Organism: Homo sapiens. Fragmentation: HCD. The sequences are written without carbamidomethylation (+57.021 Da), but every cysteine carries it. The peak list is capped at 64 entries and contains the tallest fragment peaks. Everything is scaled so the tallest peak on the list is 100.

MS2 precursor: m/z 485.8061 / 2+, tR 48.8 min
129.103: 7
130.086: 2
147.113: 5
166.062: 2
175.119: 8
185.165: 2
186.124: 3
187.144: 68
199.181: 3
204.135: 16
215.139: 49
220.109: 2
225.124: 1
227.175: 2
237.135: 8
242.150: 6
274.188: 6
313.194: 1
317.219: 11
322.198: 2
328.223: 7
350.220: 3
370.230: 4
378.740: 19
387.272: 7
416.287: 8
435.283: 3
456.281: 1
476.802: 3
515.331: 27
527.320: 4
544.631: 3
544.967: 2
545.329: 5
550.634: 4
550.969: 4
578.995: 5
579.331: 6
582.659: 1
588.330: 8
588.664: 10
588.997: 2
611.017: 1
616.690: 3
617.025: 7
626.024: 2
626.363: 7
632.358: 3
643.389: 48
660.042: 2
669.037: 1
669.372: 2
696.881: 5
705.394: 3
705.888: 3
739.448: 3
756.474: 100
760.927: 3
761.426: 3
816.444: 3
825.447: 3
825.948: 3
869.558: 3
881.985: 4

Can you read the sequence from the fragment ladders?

At charge 2+, a precursor m/z of 485.8061 gives a neutral mass of 969.598 Da.

y ions: C-terminus first, starting mass water plus a proton (19.018):
y1 175.119: +156.101 = R
y2 274.188: +99.069 = V
y3 387.272: +113.084 = L/I
y4 515.331: +128.059 = Q
y5 643.389: +128.058 = Q
y6 756.474: +113.085 = L/I
y7 869.558: +113.084 = L/I
Remainder from the last y ion to MH+: 101.05 = T

b series read N-terminus first; origin at a proton (1.007):
b2 215.139: +214.132 = a gap consistent with L/I + T
b3 328.223: +113.084 = L/I
b4 456.281: +128.058 = Q

Match: TLLQQLVR, calculated mass 969.597 Da. The mass differences alone cannot distinguish L from I.

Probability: 0.99
Ion assignments: y1+ (175.119), a2+ (187.144), int LL-CO (199.181), b2+ (215.139), int LL (227.175), int LQ (242.150), y2+ (274.188), y5++ (322.198), b3+ (328.223), y6-NH3++ (370.230), y6++ (378.740), y3+ (387.272), y7++ (435.283), b4+ (456.281), parent-H2O++ (476.802), y4+ (515.331), y5-NH3+ (626.363), y5+ (643.389), y6-NH3+ (739.448), y6+ (756.474), y7+ (869.558)